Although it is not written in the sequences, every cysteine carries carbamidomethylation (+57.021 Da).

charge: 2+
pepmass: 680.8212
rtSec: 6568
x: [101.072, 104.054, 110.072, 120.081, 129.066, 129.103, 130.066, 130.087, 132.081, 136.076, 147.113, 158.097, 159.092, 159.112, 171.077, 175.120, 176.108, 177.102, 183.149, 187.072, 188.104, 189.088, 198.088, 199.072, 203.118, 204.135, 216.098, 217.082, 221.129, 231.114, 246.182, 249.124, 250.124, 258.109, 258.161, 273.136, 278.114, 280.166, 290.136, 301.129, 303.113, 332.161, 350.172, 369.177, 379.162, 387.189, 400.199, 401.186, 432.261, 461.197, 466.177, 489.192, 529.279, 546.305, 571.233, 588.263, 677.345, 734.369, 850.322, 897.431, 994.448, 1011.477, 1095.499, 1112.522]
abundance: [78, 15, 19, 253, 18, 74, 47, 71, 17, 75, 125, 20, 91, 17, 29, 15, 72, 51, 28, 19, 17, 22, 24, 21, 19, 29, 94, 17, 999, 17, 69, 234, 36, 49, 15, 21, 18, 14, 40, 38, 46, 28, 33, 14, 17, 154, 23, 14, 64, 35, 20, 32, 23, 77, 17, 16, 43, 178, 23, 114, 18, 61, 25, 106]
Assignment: TFTNYGMNWVK
Reliability: confident
Precursor mass error: -0.2 ppm
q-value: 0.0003
Order not shown by the fragments: T1-F2
Peak annotations: 104.054 = imm(M), 120.081 = imm(F), 129.103 = y_1-H2O, 130.087 = y_1-NH3, 136.076 = imm(Y), 147.113 = y_1, 159.092 = imm(W), 188.104 = int(TN-CO), 198.088 = int(TN-H2O), 216.098 = int(TN), 221.129 = a_2, 231.114 = b_2-H2O, 246.182 = y_2, 249.124 = b_2, 273.136 = int(NW-CO), 278.114 = int(NY), 301.129 = int(NW), 303.113 = int(GMN), 332.161 = b_3-H2O, 350.172 = b_3, 379.162 = int(TNY), 400.199 = int(NWV), 432.261 = y_3, 466.177 = int(NYGM), 489.192 = int(GMNW), 529.279 = y_4-NH3, 546.305 = y_4, 677.345 = y_5, 734.369 = y_6, 897.431 = y_7, 994.448 = y_8-NH3, 1011.477 = y_8, 1095.499 = y_9-NH3, 1112.522 = y_9

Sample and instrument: enzyme=trypsin. Mass spectrometer: Q Exactive HF. Fragmentation method: HCD.